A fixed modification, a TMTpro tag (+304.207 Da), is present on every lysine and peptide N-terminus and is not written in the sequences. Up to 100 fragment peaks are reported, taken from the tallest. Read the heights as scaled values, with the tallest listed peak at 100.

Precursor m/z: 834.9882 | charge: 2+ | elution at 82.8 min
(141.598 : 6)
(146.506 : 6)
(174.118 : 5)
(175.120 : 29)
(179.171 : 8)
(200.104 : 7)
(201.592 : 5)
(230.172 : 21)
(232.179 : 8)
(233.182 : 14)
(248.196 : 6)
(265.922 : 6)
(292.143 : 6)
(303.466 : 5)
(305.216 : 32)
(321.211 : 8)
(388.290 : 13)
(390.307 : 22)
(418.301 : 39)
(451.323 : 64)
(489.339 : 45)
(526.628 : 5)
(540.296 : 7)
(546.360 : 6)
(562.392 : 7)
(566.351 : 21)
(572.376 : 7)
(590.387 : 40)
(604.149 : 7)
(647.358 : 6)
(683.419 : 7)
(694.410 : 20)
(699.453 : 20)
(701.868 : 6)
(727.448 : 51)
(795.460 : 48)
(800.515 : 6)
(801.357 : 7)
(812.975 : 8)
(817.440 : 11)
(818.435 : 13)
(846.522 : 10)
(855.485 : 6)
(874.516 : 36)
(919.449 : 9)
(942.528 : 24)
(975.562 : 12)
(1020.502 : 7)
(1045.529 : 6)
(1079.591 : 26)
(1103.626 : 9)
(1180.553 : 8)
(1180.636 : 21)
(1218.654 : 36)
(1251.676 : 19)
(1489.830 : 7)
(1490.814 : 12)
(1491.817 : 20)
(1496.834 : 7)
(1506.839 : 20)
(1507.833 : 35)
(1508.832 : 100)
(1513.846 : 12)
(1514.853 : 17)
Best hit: LATHFTQDK
Match confidence: 99%
Competing matches: n/a
Modifications: only the fixed ones
Elemental formula: C63[13C]14H123N15[15N]4O21
Monoisotopic mass: 1667.9492 Da
Explained intensity: 55%
Bond coverage: 8 of 8
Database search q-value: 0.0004
Source protein: Peroxisomal targeting signal 1 receptor (Pex5, O09012)
Position in protein: 20-28
Protein's organism: Mus musculus
Observed mass: 1667.962 Da
Annotation: tag ion (305.216) | a1 (390.307) | b1 (418.301) | y1 (451.323) | b2 (489.339) | y6++ (540.296) | a3 (562.392) | y2 (566.351) | b3-H2O (572.376) | b3 (590.387) | y3 (694.410) | a4 (699.453) | b4 (727.448) | y4 (795.460) | a5 (846.522) | b5 (874.516) | y5 (942.528) | b6 (975.562) | y6 (1079.591) | b7 (1103.626) | y7 (1180.636) | b8 (1218.654) | y8 (1251.676)

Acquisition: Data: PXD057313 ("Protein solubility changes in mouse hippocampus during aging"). The biological material was derived from Mus musculus. Peptides were produced with trypsin as the protease. Mass spectrometer: Orbitrap Exploris 480. Fragmentation method: HCD.